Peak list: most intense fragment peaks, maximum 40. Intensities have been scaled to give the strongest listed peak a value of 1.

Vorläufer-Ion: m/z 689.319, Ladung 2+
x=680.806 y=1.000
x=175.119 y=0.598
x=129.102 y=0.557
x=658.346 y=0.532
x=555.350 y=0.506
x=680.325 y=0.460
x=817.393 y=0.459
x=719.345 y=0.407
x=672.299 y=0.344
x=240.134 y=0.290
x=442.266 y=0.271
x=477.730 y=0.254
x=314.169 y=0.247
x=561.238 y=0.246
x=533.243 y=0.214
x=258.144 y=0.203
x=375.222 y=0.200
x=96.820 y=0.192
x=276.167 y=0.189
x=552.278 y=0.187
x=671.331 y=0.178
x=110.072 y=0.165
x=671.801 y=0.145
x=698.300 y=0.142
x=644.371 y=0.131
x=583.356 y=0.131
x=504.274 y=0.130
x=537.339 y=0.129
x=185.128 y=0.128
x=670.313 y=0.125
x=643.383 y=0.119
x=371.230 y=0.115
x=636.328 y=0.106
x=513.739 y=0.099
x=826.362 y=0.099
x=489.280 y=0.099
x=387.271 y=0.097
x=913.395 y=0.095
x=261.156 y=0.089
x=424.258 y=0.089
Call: [Gln->pyro-Glu]-QPTNHHQTFER
Reliability: 0.99
Formula: C59H84N20O19; Calculated monoisotopic mass: 1376.6222 Da; Intensity explained: 34%; Order not shown by the fragments: Q1-N4, T8-E10
Fragment ions: 110.072: immonium H, 175.119: y1, 477.730: y7 2+, 533.243: a5, 552.278: y4, 561.238: b5, 680.806: precursor-NH3 2+, 698.300: b6, 817.393: y6, 826.362: b7

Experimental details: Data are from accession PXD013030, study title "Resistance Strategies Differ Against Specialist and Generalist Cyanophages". The peptides result from digestion with trypsin. Mass spectrometer Q Exactive, fragmentation HCD.